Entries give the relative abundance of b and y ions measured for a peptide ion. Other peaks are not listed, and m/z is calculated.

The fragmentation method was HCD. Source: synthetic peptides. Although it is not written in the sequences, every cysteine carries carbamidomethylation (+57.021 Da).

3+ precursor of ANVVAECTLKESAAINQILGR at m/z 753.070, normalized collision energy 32
175.119 6 y1
186.087 100 b2
232.140 20 y2
285.156 59 b3
345.224 18 y3
350.709 1 y6++
384.224 11 b4
407.251 1 y7++
455.261 3 b5
458.309 14 y4
543.784 1 b10++
584.304 4 b6
586.367 12 y5
608.306 3 b11++
650.373 6 y12++
651.822 2 b12++
687.340 1 b13++
700.410 49 y6
706.915 2 y13++
722.859 1 b14++
744.334 1 b7
757.438 3 y14++
813.494 24 y7
837.454 10 y15++
845.382 1 b8
884.531 27 y8
900.451 1 b17++
901.975 12 y16++
937.494 46 y17++
955.568 14 y9
958.466 3 b9
987.028 41 y18++
1036.562 12 y19++
1042.600 17 y10
1171.643 19 y11
1215.604 2 b11
1299.738 10 y12
1302.636 1 b12
1412.822 3 y13
1444.710 3 b14
1513.870 2 y14

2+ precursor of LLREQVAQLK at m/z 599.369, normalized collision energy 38
147.113 77 y1
227.175 3 b2
260.197 35 y2
320.692 10 b5++
383.277 7 b3
388.255 7 y3
405.745 4 b7++
459.293 7 y4
512.319 7 b4
640.378 69 b5
739.446 44 b6
810.483 97 b7
938.542 100 b8
1051.626 7 b9

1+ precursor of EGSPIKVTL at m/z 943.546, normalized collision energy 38
132.102 10 y1
187.071 21 b2
233.150 38 y2
274.103 98 b3
371.156 100 b4
460.313 77 y4
484.240 82 b5
612.335 13 b6
711.404 52 b7